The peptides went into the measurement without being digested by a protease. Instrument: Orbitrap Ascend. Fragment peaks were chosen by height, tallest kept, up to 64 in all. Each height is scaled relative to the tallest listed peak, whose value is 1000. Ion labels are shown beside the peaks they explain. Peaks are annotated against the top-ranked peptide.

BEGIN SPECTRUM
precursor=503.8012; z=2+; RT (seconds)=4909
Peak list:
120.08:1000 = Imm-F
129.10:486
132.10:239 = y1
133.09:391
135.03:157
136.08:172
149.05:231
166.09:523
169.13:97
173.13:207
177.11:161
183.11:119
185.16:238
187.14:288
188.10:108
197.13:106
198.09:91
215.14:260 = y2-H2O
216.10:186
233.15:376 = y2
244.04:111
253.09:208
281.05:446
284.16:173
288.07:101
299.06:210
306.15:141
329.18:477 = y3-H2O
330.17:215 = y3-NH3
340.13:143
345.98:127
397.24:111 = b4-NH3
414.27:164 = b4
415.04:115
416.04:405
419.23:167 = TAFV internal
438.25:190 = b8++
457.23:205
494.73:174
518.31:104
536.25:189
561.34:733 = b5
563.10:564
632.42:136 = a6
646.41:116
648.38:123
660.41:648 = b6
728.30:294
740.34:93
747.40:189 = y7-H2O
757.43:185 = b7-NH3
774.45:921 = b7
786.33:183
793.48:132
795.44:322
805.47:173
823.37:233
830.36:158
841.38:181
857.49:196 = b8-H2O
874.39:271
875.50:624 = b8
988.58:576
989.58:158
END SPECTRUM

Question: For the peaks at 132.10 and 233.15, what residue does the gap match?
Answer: The spacing comes out at 101.05. That corresponds to threonine (T), residue mass 101.05.

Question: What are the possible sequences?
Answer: {"KLTAFVNTL": "99%"}

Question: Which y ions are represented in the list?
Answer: y1 and y2.